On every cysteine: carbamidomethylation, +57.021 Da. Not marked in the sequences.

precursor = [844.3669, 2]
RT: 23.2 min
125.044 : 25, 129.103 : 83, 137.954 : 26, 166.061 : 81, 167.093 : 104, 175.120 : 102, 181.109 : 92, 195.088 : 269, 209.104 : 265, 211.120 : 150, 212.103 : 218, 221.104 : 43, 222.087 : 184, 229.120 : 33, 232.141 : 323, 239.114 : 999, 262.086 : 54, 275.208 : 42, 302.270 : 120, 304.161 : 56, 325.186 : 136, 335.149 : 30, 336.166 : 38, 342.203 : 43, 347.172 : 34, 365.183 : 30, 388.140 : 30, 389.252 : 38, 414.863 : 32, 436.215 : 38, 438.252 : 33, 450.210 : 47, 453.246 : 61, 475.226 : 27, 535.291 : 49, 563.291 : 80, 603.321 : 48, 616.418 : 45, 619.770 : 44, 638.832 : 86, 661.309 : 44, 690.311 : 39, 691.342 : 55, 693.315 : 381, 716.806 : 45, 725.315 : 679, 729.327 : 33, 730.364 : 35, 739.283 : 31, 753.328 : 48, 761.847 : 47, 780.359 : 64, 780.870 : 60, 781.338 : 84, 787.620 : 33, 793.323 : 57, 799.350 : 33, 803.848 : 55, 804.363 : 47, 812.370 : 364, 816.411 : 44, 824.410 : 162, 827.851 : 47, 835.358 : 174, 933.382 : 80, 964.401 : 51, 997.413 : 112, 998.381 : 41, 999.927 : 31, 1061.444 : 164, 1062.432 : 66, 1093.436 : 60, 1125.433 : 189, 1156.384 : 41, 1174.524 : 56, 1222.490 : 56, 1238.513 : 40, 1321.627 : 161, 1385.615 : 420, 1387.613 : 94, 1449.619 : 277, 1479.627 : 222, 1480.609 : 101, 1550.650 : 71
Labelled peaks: 175.120: y1; 211.120: a2; 221.104: b2-H2O; 232.141: y2; 239.114: b2; 262.086: int. GM[Oxidation]G; 325.186: int. PNI; 336.166: b3; 347.172: y3; 450.210: b4; 453.246: int. PNIGA; 475.226: y5; 563.291: b5; 619.770: y14++; 691.342: b7; 693.315: y16-CH4SO++; 716.806: y16-NH3++; 725.315: y16++; 729.327: y9-CH4SO; 730.364: b8-H2O; 793.323: y9; 812.370: p-CH4SO++; 835.358: p-H2O++; 933.382: y11-CH4SO; 1061.444: y13-CH4SO; 1125.433: y13; 1174.524: y14-CH4SO; 1238.513: y14; 1385.615: y16-CH4SO; 1449.619: y16
Leading candidate: THPNIGAGM[Oxidation]GGGM[Oxidation]GADGR (confidence 0.99)
Calculated monoisotopic mass: 1686.7202 Da; Bonds covered: 10 of 17; Protein's organism: Ectocarpus siliculosus; Observed mass: 1686.719 Da; Residues whose order the peaks leave open: T1-H2, G6-A7, G8-M9, G10-M13, G14-A15

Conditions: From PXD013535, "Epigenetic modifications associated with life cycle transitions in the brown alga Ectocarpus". The sample comes from Ectocarpus siliculosus. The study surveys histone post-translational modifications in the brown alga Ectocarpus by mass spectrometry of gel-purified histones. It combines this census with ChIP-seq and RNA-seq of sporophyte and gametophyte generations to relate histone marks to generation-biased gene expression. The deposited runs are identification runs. Sample conditions: strain: Ec32; material: histones from isolated nuclei; extract: acid-extracted histones, SDS-PAGE gel band, protease digest. The peptides result from digestion with trypsin. Spectra were recorded on Q Exactive HF-X using HCD fragmentation.